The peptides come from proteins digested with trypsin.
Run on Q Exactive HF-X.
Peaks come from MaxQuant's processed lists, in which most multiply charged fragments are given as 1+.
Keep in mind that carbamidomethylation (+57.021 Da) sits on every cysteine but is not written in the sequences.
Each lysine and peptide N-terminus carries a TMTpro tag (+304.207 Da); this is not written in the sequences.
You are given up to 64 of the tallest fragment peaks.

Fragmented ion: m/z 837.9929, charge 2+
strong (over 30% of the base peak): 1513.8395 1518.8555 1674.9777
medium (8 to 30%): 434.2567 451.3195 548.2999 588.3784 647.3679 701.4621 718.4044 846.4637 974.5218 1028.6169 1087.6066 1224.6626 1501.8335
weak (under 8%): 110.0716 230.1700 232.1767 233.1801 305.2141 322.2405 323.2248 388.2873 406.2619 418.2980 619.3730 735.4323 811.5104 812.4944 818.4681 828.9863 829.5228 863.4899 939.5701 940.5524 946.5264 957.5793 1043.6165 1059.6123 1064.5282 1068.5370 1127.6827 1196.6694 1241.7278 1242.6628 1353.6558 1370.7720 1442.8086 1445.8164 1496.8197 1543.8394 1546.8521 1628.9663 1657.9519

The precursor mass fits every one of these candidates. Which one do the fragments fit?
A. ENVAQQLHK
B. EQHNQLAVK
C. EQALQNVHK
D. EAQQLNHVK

Selected: A, ENVAQQLHK. Ion matches (b and y): 16 for A, 4 for B, 6 for C and 4 for D.

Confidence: confident
Identified fragments:
- 110.0716: immonium H
- 305.2141: whole tag
- 406.2619: a_1
- 434.2567: b_1
- 451.3195: y_1
- 548.2999: b_2
- 588.3784: y_2
- 619.3730: a_3
- 647.3679: b_3
- 701.4621: y_3
- 718.4044: b_4
- 811.5104: y_4-H2O
- 812.4944: y_4-NH3
- 818.4681: a_5
- 828.9863: prec-H2O²⁺
- 829.5228: y_4
- 846.4637: b_5
- 940.5524: y_5-NH3
- 946.5264: a_6
- 957.5793: y_5
- 974.5218: b_6
- 1028.6169: y_6
- 1059.6123: a_7
- 1087.6066: b_7
- 1127.6827: y_7
- 1196.6694: a_8
- 1224.6626: b_8
- 1241.7278: y_8
- 1674.9777: prec